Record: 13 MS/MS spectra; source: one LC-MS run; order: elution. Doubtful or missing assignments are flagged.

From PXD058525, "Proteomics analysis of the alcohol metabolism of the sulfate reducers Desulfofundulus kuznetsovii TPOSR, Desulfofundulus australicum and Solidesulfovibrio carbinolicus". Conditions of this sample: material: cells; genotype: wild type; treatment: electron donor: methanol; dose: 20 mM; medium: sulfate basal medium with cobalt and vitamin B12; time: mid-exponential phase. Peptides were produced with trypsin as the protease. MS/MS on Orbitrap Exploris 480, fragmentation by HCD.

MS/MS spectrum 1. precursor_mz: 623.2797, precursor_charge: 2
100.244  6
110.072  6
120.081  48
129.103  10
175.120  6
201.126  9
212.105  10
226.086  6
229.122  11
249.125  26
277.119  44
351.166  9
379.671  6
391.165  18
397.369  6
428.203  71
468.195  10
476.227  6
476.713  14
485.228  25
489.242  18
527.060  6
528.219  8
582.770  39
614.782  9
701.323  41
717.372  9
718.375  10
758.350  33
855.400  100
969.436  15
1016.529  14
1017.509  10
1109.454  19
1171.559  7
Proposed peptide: FENPGPDAEGGR [0.99]
Ion assignments:
120.081 → imm. F
175.120 → y1
212.105 → NP internal
249.125 → a2
277.119 → b2
351.166 → y7^2
379.671 → y8^2
391.165 → b3
428.203 → y9^2
476.227 → y10-18^2
476.713 → y10-17^2
485.228 → y10^2
489.242 → y5
528.219 → b5-17
701.323 → y7
758.350 → y8
855.400 → y9
969.436 → y10

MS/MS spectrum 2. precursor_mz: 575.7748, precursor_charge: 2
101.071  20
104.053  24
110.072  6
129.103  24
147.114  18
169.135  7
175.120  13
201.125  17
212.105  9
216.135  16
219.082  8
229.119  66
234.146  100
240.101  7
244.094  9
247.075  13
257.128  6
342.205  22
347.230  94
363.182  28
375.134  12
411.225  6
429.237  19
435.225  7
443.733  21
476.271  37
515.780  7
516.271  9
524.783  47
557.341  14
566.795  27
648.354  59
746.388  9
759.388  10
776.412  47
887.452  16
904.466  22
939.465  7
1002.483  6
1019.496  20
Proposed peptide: MDQQATIGMR [0.99]
Ion assignments:
101.071 → imm. Q
104.053 → imm. M
175.120 → y1
219.082 → a2
247.075 → b2
363.182 → y3
375.134 → b3
443.733 → y8-18^2
476.271 → y4
648.354 → y6
759.388 → y7-17
776.412 → y7
887.452 → y8-17
904.466 → y8
1019.496 → y9

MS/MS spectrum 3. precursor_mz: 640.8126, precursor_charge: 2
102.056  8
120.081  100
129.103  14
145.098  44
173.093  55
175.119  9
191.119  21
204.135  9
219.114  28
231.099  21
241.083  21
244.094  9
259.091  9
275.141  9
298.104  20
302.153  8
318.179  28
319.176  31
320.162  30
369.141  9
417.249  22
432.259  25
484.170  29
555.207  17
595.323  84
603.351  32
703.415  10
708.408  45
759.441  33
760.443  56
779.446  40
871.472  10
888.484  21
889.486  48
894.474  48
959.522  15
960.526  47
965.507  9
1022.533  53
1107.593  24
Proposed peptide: EEGADAIYLGSR [0.99]
Ion assignments:
102.056 → a1
175.119 → y1
231.099 → a2
241.083 → b2-18
244.094 → GAD internal
259.091 → b2
298.104 → b3-18
319.176 → y3
369.141 → b4-18
432.259 → y4
484.170 → b5-18
555.207 → b6-18
595.323 → y5
708.408 → y6
779.446 → y7
894.474 → y8
965.507 → y9
1022.533 → y10
Likely interfering peptide: TAFAEGVSVVNGK [z=2] - b2 173.093, y2 204.135, y3 318.179, b3 320.162, y4 417.249, y6 603.351, y8 759.441, y9 888.484, y10 959.522

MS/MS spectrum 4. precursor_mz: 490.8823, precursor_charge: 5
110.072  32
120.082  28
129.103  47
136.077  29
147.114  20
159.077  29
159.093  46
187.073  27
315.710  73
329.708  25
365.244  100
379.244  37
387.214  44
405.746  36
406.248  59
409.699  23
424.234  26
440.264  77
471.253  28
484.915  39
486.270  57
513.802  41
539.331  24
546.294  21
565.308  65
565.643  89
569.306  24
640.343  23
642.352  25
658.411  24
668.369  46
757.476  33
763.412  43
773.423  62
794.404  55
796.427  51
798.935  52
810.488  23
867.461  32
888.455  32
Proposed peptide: RKPYLVPADVYRPAAIDQLHK [0.90]
Ion assignments:
110.072 → imm. H
129.103 → y1-18
136.077 → imm. Y
147.114 → y1
329.708 → b5^2
379.244 → b6^2
565.308 → y15^3
565.643 → y15^3 13C
640.343 → y5
658.411 → b5
757.476 → b6
763.412 → y13^2
798.935 → y14^2

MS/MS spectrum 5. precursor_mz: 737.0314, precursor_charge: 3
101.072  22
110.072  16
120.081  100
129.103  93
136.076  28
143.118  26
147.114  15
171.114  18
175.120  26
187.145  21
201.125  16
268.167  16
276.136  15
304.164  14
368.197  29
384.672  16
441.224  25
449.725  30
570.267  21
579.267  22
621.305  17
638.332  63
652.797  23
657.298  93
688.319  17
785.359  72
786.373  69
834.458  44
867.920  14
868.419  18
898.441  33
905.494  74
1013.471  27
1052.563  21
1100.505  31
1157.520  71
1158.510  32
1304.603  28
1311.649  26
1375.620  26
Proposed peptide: KAFQYPVAFGSDLQSEHER [0.99]
Ion assignments:
101.072 → imm. Q
110.072 → imm. H
120.081 → imm. F
136.076 → imm. Y
143.118 → VA-28 internal
171.114 → VA internal
175.120 → y1
268.167 → PVA internal
276.136 → FQ internal
304.164 → y2
368.197 → b6^2
384.672 → y6-17^2
441.224 → y3
449.725 → y7^2
570.267 → y4
579.267 → y10^2
621.305 → b5-17
638.332 → b5
652.797 → y11^2
657.298 → y5
688.319 → y12^2
785.359 → y6
786.373 → y14^2
834.458 → b7
867.920 → y15^2
868.419 → y15^2 13C
898.441 → y7
905.494 → b8
1013.471 → y8
1052.563 → b9
1100.505 → y9
1157.520 → y10
1304.603 → y11
1311.649 → b12
1375.620 → y12

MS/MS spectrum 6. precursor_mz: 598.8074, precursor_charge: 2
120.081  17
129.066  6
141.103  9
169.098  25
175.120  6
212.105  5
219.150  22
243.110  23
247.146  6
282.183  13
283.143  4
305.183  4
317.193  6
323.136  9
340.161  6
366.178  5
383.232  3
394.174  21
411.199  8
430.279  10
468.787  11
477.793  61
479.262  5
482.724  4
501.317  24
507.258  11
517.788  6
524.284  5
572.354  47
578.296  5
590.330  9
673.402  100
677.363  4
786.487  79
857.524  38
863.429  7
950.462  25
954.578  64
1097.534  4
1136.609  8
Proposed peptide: VFSGEVSWTGK [0.90]
Ion assignments:
120.081 → imm. F
219.150 → a2
247.146 → b2
305.183 → y3
578.296 → y5
677.363 → y6
863.429 → y8
950.462 → y9
1097.534 → y10
Likely interfering peptide: AGNPALTAALAAR [z=2] - b2 129.066, y1 175.120, b3 243.110, y3 317.193, b4 340.161, b5 411.199, y4 430.279, y5 501.317, b6 524.284, y6 572.354, y7 673.402, y8 786.487, y9 857.524, y10 954.578

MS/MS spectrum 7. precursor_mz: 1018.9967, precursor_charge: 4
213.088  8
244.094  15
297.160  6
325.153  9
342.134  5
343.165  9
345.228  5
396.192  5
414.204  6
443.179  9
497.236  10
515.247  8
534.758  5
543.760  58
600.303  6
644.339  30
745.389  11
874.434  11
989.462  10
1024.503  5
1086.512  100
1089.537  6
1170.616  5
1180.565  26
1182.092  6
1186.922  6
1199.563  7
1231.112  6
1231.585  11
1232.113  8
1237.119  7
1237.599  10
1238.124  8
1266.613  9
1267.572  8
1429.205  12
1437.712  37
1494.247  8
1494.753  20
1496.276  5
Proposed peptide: ENVATPSQPARQPGLEPKPEPDFSDADIPDETPSDVAR [0.90]
Ion assignments:
213.088 → PD internal
244.094 → b2
297.160 → QPA internal
325.153 → b3-18
342.134 → EPD internal
343.165 → b3
345.228 → y3
396.192 → b4-18
414.204 → b4
443.179 → PDET internal
497.236 → b5-18
515.247 → b5
534.758 → y10-18^2
543.760 → y10^2
600.303 → y11^2
644.339 → y6
745.389 → y7
874.434 → y8
989.462 → y9
1086.512 → y10
1186.922 → y33^3
1199.563 → y22^2
1494.247 → b28^2
1494.753 → b28^2 13C

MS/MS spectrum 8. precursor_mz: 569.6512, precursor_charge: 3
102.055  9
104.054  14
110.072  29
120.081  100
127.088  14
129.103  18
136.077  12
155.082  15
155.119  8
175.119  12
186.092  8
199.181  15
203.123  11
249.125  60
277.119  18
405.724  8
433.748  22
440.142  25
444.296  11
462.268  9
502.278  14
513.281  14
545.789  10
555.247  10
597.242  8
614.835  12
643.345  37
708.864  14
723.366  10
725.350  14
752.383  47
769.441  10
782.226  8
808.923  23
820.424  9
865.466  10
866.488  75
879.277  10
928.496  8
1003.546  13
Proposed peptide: VMFVQSENSLVGLKR [0.60]; or another sequence or form [0.40]
Ion assignments:
102.055 → imm. E
104.054 → imm. M
120.081 → imm. F
175.119 → y1
203.123 → a2

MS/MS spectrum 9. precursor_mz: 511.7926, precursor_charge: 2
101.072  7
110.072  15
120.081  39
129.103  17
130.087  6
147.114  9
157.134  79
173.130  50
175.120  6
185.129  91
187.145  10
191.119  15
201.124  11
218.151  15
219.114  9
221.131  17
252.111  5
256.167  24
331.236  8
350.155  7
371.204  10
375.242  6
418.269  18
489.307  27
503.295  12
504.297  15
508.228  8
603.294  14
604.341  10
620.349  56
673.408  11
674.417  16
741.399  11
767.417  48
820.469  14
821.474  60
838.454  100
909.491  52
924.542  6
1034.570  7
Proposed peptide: LAAFMASLAK [0.99]
Ion assignments:
120.081 → imm. F
129.103 → y1-18
130.087 → y1-17
147.114 → y1
157.134 → a2
185.129 → b2
191.119 → AF-28 internal
201.124 → y2-17
218.151 → y2
219.114 → AF internal
256.167 → b3
331.236 → y3
350.155 → AFM internal
418.269 → y4
489.307 → y5
620.349 → y6
767.417 → y7
838.454 → y8
909.491 → y9

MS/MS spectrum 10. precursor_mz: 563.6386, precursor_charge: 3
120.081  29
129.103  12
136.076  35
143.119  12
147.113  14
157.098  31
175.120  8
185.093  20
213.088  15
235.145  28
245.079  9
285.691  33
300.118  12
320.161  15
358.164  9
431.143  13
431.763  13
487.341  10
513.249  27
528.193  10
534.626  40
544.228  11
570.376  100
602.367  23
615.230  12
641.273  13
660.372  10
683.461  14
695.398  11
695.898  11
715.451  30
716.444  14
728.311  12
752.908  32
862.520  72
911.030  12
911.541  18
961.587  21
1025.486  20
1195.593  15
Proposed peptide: SPDADELVFLDRLAK [0.99]
Ion assignments:
120.081 → imm. F
129.103 → y1-18
147.113 → y1
157.098 → a2
185.093 → b2
213.088 → PD internal
245.079 → DE internal
300.118 → b3
358.164 → DEL internal
431.143 → DADE internal
431.763 → y7^2
487.341 → y4
528.193 → PDADE internal
534.626 → y14^3
602.367 → y5
615.230 → b6
695.398 → y12^2
695.898 → y12^2 13C
715.451 → y6
728.311 → b7
752.908 → y13^2
862.520 → y7
961.587 → y8

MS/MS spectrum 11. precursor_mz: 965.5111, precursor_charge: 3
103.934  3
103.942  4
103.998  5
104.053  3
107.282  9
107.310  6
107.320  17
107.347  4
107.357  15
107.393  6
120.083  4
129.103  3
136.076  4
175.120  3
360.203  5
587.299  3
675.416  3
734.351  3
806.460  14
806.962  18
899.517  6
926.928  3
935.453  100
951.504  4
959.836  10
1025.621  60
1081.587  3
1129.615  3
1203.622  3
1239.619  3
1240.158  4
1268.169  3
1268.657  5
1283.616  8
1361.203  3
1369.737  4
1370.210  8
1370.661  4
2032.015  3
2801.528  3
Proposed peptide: RFLPILGIDPARFDYTWVSASEGQR [0.90]
Ion assignments:
120.083 → imm. F
136.076 → imm. Y
175.120 → y1
360.203 → y3
587.299 → PARFD internal
675.416 → b12^2
734.351 → y7
806.460 → b14^2
806.962 → b14^2 13C
926.928 → y16-17^2
935.453 → y16^2
959.836 → parent-17^3
1025.621 → b9
1203.622 → b21^2
1239.619 → y22^2
1268.169 → b22^2
1283.616 → y11
1361.203 → y24-17^2
1369.737 → y24^2

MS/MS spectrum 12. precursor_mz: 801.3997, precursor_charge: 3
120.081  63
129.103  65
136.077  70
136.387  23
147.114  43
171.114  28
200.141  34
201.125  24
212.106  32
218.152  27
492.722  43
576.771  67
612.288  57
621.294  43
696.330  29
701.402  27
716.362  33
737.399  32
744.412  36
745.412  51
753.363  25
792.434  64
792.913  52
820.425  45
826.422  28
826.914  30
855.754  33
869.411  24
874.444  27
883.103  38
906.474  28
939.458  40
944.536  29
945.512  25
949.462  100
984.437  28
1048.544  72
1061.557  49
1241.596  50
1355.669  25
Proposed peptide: TPDGRGDAVDVSALVEEMAGLTAK [0.90]
Ion assignments:
129.103 → y1-18
147.114 → y1
171.114 → a2
200.141 → y2-18
201.125 → y2-17
218.152 → y2
492.722 → b10^2
576.771 → b12-18^2
612.288 → b13-18^2
621.294 → b13^2
820.425 → y8
869.411 → b9
949.462 → y9
984.437 → b10
1048.544 → y10
1241.596 → b13

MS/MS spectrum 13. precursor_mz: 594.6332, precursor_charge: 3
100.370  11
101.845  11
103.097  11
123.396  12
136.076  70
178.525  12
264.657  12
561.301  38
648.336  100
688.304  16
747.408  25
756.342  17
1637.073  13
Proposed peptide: VSWDEALAYVSGELSR [0.90]
Ion assignments:
136.076 → imm. Y
561.301 → y5
648.336 → y6
688.304 → b6
747.408 → y7